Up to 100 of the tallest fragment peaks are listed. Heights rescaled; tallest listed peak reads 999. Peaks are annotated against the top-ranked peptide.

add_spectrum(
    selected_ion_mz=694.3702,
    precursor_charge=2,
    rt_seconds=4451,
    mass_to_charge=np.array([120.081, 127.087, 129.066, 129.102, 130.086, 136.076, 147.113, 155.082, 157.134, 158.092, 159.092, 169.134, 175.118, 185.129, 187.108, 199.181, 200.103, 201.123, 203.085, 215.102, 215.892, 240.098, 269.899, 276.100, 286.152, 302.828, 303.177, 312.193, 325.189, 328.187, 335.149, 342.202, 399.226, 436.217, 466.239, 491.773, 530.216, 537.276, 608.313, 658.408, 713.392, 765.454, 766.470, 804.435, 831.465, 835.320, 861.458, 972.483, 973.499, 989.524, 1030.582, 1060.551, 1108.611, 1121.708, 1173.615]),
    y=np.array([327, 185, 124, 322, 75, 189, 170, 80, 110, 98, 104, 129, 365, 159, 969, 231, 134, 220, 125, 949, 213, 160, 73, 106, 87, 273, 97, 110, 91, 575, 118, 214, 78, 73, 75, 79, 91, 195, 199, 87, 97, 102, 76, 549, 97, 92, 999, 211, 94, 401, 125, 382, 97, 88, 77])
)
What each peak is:
175.12 y(1)
303.18 y(3)
466.24 y(4)
537.28 y(5)
608.31 y(6)
804.44 y(8)
861.46 y(9)
989.52 y(10)
1060.55 y(11)
215.10 b(2)
328.19 b(3)
399.23 b(4)
158.09 y(1)-17
286.15 y(3)-17
972.48 y(10)-17
187.11 a(2)
127.09 internal GP-28
129.07 internal AG
155.08 internal GP
157.13 internal LA-28
185.13 internal LA
200.10 internal AQ
325.19 internal GPVA
136.08 immonium Y
Top hit: DVLAQGPVAAYAGR, probability 0.99
PTMs: none | Elemental formula: C61H98N18O19 | Calculated mass: 1386.7256 Da | Precursor error: +0.2 ppm | Cleavages seen: 10 of 13 | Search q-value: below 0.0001 | Protein match: N-acetylglucosamine-specific PTS system, EIICBA component (nagE, B4ESJ1) | Protein positions: 495-508 | Species: Proteus mirabilis

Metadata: Species listed for the study: Candida albicans and Proteus mirabilis HI4320. Sample conditions: strain: HI4320; medium: KBM cell culture medium; treatment: none (unconditioned medium); time: 5 h. Protease used: trypsin. For these measurements the instrument was Q Exactive HF.